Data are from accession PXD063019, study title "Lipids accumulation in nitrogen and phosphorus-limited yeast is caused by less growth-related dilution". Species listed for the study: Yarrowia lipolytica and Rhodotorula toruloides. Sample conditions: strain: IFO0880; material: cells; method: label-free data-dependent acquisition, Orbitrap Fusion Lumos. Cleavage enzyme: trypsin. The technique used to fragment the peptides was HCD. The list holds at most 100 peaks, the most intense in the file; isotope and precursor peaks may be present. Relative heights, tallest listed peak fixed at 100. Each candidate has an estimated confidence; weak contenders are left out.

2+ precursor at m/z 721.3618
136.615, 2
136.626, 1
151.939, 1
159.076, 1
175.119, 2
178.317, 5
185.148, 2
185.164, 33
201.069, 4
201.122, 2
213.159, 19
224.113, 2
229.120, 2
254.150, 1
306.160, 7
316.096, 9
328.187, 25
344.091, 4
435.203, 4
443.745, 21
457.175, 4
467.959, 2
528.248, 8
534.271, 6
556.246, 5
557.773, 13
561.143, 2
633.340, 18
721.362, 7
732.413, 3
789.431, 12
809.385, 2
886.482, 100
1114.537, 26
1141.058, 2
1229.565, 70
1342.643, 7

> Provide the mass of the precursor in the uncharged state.
Subtract 1.00728 from the m/z and multiply the result by 2: 1440.709 Da.

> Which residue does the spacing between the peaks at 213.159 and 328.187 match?
Observed difference: 115.028. Matching residue: aspartate (D). Residue mass: 115.027.

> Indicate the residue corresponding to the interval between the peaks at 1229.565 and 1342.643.
The difference is 113.078, which corresponds to leucine or isoleucine (L/I), residue mass 113.084.

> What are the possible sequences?
VLDC[Nethylmaleimide]PGVVVEMR (99%)

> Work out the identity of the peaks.
175.12 y1, 185.16 a2, 201.12 LD-CO internal, 213.16 b2, 229.12 LD internal, 254.15 PGV internal, 306.16 y2, 316.10 DC[Nethylmaleimide]-CO internal, 328.19 b3, 344.09 DC[Nethylmaleimide] internal, 435.20 y3, 443.75 y8(2+), 457.18 LDC[Nethylmaleimide] internal, 528.25 a4, 534.27 y4, 556.25 b4, 557.77 y9(2+), 633.34 y5, 721.36 prec(2+), 732.41 y6, 789.43 y7, 809.39 b7, 886.48 y8, 1114.54 y9, 1229.57 y10, 1342.64 y11

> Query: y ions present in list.
y1, y2, y3, y4, y5, y6, y7, y8, y9, y10 and y11.

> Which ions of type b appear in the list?
b2, b3, b4 and b7.

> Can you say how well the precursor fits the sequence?
We calculate m/z 721.3625, so the error is -1.0 ppm.